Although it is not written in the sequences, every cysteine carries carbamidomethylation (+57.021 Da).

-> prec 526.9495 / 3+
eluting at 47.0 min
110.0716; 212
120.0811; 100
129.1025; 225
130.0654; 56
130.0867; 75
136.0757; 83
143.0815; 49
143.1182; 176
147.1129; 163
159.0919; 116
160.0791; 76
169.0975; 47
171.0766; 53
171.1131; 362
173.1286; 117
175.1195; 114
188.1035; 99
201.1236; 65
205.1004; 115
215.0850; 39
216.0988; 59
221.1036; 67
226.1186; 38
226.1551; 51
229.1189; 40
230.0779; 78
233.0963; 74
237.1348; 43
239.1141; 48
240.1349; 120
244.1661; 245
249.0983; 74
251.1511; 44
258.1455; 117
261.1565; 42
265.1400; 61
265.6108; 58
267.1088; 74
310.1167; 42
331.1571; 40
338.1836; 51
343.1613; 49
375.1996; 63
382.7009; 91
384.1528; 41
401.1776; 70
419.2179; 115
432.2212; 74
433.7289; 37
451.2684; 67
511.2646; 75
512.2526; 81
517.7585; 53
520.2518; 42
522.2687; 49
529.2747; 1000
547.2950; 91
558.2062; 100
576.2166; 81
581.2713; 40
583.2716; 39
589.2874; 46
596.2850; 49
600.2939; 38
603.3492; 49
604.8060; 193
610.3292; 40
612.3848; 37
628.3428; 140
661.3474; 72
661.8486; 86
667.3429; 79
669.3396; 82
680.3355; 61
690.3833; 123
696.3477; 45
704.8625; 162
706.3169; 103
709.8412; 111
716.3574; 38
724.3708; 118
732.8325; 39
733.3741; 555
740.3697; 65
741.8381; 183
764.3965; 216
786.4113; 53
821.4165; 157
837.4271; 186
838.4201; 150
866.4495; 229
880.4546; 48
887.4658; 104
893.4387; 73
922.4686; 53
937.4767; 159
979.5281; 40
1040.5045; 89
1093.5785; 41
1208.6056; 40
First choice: IGSLDNITHVPGGGNK (0.99)
PTMs: none
Molecular formula: C67H111N21O23
Calculated mass: 1577.8162 Da
Error: +6.6 ppm
Protein: Microtubule-associated protein tau (Mapt, P10637)
Species: Mus musculus
Fragment ions: 110.0716 is imm(H); 129.1025 is y1-H2O; 130.0867 is y1-NH3; 143.1182 is a2; 147.1129 is y1; 171.1131 is b2; 173.1286 is internal SL-CO; 188.1035 is y4 2+; 201.1236 is internal SL; 221.1036 is internal TH-H2O; 229.1189 is internal LD; 230.0779 is internal DN; 237.1348 is internal HV; 239.1141 is internal TH; 240.1349 is b3-H2O; 258.1455 is b3; 261.1565 is y2; 265.1400 is y6 2+; 338.1836 is internal THV; 343.1613 is internal LDN; 375.1996 is y4; 432.2212 is y5; 433.7289 is y9 2+; 512.2526 is y6-NH3; 529.2747 is y6; 547.2950 is y11 2+; 583.2716 is b6-NH3; 600.2939 is b6; 604.8060 is y12 2+; 628.3428 is y7; 661.3474 is y13 2+; 661.8486 is y13 2+ isotope; 704.8625 is y14 2+; 724.3708 is y15-H2O 2+; 733.3741 is y15 2+; 866.4495 is y9; 979.5281 is y10; 1093.5785 is y11; 1208.6056 is y12
Probably mixed in: VAM[+15.9949]SHFEPSEYIR (3+), giving 175.1195 is y1; 451.2684 is y3; 667.3429 is y5; 764.3965 is y6; 893.4387 is y7; 1040.5045 is y8

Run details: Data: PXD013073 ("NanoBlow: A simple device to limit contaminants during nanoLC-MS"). The biological material was derived from Mus musculus. Sample conditions: material: brain tryptic digest; dose: 100 ng peptide injected. Protein digestion was performed with trypsin. MS instrument: Q Exactive | fragmentation: HCD.